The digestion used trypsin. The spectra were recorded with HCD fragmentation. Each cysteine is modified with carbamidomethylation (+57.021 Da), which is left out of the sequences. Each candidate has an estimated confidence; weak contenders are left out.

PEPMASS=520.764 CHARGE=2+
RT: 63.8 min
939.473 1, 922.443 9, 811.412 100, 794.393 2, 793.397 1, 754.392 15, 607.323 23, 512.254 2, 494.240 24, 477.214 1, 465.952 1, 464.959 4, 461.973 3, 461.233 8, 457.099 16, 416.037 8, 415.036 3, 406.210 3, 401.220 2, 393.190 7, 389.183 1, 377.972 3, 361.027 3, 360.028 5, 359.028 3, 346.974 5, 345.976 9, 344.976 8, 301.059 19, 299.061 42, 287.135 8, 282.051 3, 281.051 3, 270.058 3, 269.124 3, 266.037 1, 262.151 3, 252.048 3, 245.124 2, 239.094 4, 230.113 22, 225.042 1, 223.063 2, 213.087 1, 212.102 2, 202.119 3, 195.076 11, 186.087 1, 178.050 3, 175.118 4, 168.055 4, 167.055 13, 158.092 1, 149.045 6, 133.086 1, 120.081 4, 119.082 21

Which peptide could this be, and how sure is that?
TQGFLTMSR
Confidence: very strong

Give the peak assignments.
{"175.12": "y1", "262.15": "y2", "393.19": "y3", "494.24": "y4", "607.32": "y5", "754.39": "y6", "811.41": "y7", "406.21": "y7++", "939.47": "y8", "230.11": "b2", "287.14": "b3", "158.09": "y1-NH3", "245.12": "y2-NH3", "477.21": "y4-NH3", "793.40": "y7-H2O", "794.39": "y7-NH3", "922.44": "y8-NH3", "461.23": "y8-H2O++", "212.10": "b2-H2O", "213.09": "b2-NH3", "269.12": "b3-H2O", "202.12": "a2", "512.25": "parent-NH3++", "186.09": "internal QG", "120.08": "immonium F"}

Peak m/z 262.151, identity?
Ion y2 is the peak at m/z 262.151: the last 2 residues (SR), charge 1+.

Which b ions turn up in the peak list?
b2 and b3.

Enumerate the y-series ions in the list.
y1, y2, y3, y4, y5, y6, y7 and y8.

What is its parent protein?
Interactor protein for cytohesin exchange factors 1 (IPCEF1, Q8WWN9), residues 23 to 31; it is shared, with other genes numbering 1.